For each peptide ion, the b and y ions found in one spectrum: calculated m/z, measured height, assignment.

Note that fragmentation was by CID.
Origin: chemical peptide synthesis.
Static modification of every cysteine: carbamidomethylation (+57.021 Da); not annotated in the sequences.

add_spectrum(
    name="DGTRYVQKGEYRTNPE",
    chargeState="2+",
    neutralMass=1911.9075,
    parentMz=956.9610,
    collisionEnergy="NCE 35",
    data=[
    (1483.72, 1, "y12"),
    (1134.55, 5, "b10"),
    (965.43, 1, "y8"),
    (948.49, 4, "b8"),
    (899.45, 100, "y15^2"),
    (883.43, 2, "b15^2"),
    (834.91, 7, "b14^2"),
    (820.39, 1, "b7"),
    (779.37, 9, "y6"),
    (777.89, 3, "b13^2")
]
)

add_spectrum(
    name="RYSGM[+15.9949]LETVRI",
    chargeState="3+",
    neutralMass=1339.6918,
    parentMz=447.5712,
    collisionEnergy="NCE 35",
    data=[
    (853.39, 2, "b7"),
    (730.45, 10, "y6"),
    (724.34, 13, "b6"),
    (617.36, 25, "y5"),
    (611.26, 62, "b5"),
    (605.31, 19, "b10^2"),
    (592.80, 1, "y10^2"),
    (527.26, 3, "b9^2"),
    (488.32, 79, "y4"),
    (477.72, 23, "b8^2"),
    (464.23, 21, "b4"),
    (439.24, 11, "y7^2"),
    (427.20, 100, "b7^2"),
    (407.20, 2, "b3"),
    (387.27, 17, "y3"),
    (365.73, 21, "y6^2"),
    (362.68, 35, "b6^2"),
    (320.17, 3, "b2"),
    (309.18, 4, "y5^2"),
    (306.13, 61, "b5^2"),
    (288.20, 9, "y2"),
    (244.66, 4, "y4^2"),
    (232.62, 1, "b4^2"),
    (132.10, 2, "y1")
]
)

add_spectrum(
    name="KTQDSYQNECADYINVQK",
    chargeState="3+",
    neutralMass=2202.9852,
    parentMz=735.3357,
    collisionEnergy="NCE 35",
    data=[
    (1353.61, 2, "y11"),
    (1254.51, 1, "b10"),
    (1239.57, 8, "y10"),
    (1110.52, 41, "y9"),
    (1094.47, 21, "b9"),
    (987.93, 9, "y16^2"),
    (965.43, 100, "b8"),
    (950.49, 89, "y8"),
    (915.88, 45, "b15^2"),
    (879.46, 81, "y7"),
    (866.39, 12, "y14^2"),
    (858.86, 92, "b14^2"),
    (851.39, 36, "b7"),
    (822.87, 15, "y13^2"),
    (802.32, 54, "b13^2"),
    (764.43, 75, "y6"),
    (723.33, 66, "b6"),
    (720.79, 94, "b12^2"),
    (677.31, 6, "y11^2"),
    (663.27, 52, "b11^2"),
    (627.76, 56, "b10^2"),
    (620.29, 21, "y10^2"),
    (601.37, 70, "y5"),
    (560.27, 13, "b5"),
    (555.77, 33, "y9^2"),
    (547.74, 61, "b9^2"),
    (488.28, 79, "y4"),
    (483.22, 7, "b8^2"),
    (475.75, 12, "y8^2"),
    (473.24, 10, "b4"),
    (440.23, 6, "y7^2"),
    (426.20, 9, "b7^2"),
    (374.24, 17, "y3"),
    (362.17, 8, "b6^2"),
    (358.21, 8, "b3"),
    (275.17, 16, "y2"),
    (244.65, 1, "y4^2"),
    (230.15, 3, "b2")
]
)

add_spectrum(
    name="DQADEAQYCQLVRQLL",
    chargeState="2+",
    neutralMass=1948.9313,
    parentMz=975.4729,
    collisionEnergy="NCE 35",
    data=[
    (1577.70, 6, "b13"),
    (1520.79, 1, "y12"),
    (1421.60, 21, "b12"),
    (1391.75, 4, "y11"),
    (1322.53, 6, "b11"),
    (1320.71, 4, "y10"),
    (1209.45, 3, "b10"),
    (1192.65, 8, "y9"),
    (1081.39, 3, "b9"),
    (1029.59, 8, "y8"),
    (921.36, 7, "b8"),
    (917.96, 4, "y15^2"),
    (909.93, 100, "b15^2"),
    (869.56, 4, "y7"),
    (853.93, 25, "y14^2"),
    (853.38, 35, "b14^2"),
    (789.35, 8, "b13^2"),
    (758.30, 4, "b7"),
    (741.50, 6, "y6"),
    (630.24, 3, "b6"),
    (628.41, 6, "y5"),
    (559.20, 2, "b5"),
    (529.35, 25, "y4"),
    (430.16, 1, "b4"),
    (373.24, 1, "y3")
]
)

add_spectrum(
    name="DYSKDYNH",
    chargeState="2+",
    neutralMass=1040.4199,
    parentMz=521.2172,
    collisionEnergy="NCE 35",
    data=[
    (886.36, 20, "b7"),
    (772.31, 5, "b6"),
    (763.34, 55, "y6"),
    (676.30, 17, "y5"),
    (609.25, 23, "b5"),
    (548.21, 31, "y4"),
    (494.22, 7, "b4"),
    (463.70, 100, "y7^2"),
    (433.18, 21, "y3"),
    (382.17, 43, "y6^2"),
    (366.13, 7, "b3"),
    (338.66, 5, "y5^2"),
    (279.10, 16, "b2"),
    (270.12, 4, "y2"),
    (156.08, 13, "y1")
]
)

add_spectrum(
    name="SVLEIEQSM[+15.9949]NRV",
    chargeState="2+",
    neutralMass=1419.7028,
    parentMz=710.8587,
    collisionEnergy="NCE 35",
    data=[
    (1234.61, 2, "y10"),
    (1147.53, 3, "b10"),
    (1121.53, 9, "y9"),
    (1033.49, 7, "b9"),
    (992.48, 24, "y8"),
    (886.45, 7, "b8"),
    (879.40, 37, "y7"),
    (799.42, 15, "b7"),
    (750.36, 23, "y6"),
    (671.36, 12, "b6"),
    (652.32, 100, "b11^2"),
    (622.30, 37, "y5"),
    (617.81, 35, "y10^2"),
    (561.27, 2, "y9^2"),
    (542.32, 12, "b5"),
    (535.27, 13, "y4"),
    (496.75, 1, "y8^2"),
    (429.23, 16, "b4"),
    (388.23, 10, "y3"),
    (300.19, 5, "b3"),
    (274.19, 4, "y2")
]
)

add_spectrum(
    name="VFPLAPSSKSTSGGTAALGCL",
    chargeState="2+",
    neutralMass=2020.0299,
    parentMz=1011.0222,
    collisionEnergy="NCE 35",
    data=[
    (1774.90, 1, "y19"),
    (1729.91, 2, "b19"),
    (1672.89, 5, "b18"),
    (1564.76, 7, "y17"),
    (1559.81, 8, "b17"),
    (1493.73, 40, "y16"),
    (1488.77, 6, "b16"),
    (1417.73, 4, "b15"),
    (1396.67, 2, "y15"),
    (1309.64, 2, "y14"),
    (1259.66, 2, "b13"),
    (1222.61, 2, "y13"),
    (1202.64, 6, "b12"),
    (1115.61, 5, "b11"),
    (1094.51, 4, "y12"),
    (961.49, 5, "y20^2"),
    (945.47, 13, "b20^2"),
    (927.53, 5, "b9"),
    (906.43, 4, "y10"),
    (887.95, 100, "y19^2"),
    (865.46, 3, "b19^2"),
    (839.43, 2, "y18^2"),
    (836.95, 8, "b18^2"),
    (819.40, 6, "y9"),
    (799.43, 2, "b8"),
    (782.89, 5, "y17^2"),
    (780.41, 6, "b17^2"),
    (762.38, 2, "y8"),
    (747.37, 14, "y16^2"),
    (744.89, 1, "b16^2"),
    (705.36, 2, "y7"),
    (655.32, 1, "y14^2"),
    (604.31, 2, "y6"),
    (533.28, 4, "y5"),
    (528.32, 14, "b5"),
    (462.24, 4, "y4"),
    (457.28, 3, "b4"),
    (349.15, 2, "y3")
]
)

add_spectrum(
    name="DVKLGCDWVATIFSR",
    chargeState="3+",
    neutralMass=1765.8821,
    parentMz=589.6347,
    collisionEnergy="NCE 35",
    data=[
    (1144.55, 3, "b10"),
    (1073.51, 11, "b9"),
    (974.44, 24, "b8"),
    (796.89, 6, "b14^2"),
    (793.46, 17, "y7"),
    (788.36, 14, "b7"),
    (776.90, 16, "y13^2"),
    (753.38, 16, "b13^2"),
    (712.85, 8, "y12^2"),
    (694.39, 100, "y6"),
    (679.84, 32, "b12^2"),
    (673.33, 4, "b6"),
    (656.31, 2, "y11^2"),
    (627.80, 8, "y10^2"),
    (623.35, 72, "y5"),
    (572.78, 22, "b10^2"),
    (547.79, 3, "y9^2"),
    (537.26, 43, "b9^2"),
    (522.30, 31, "y4"),
    (513.30, 5, "b5"),
    (490.27, 5, "y8^2"),
    (487.72, 23, "b8^2"),
    (456.28, 3, "b4"),
    (409.22, 78, "y3"),
    (397.23, 4, "y7^2"),
    (347.70, 9, "y6^2"),
    (343.20, 12, "b3"),
    (312.18, 4, "y5^2"),
    (262.15, 7, "y2"),
    (261.66, 1, "y4^2"),
    (228.64, 1, "b4^2"),
    (215.10, 3, "b2"),
    (205.11, 2, "y3^2"),
    (175.12, 1, "y1")
]
)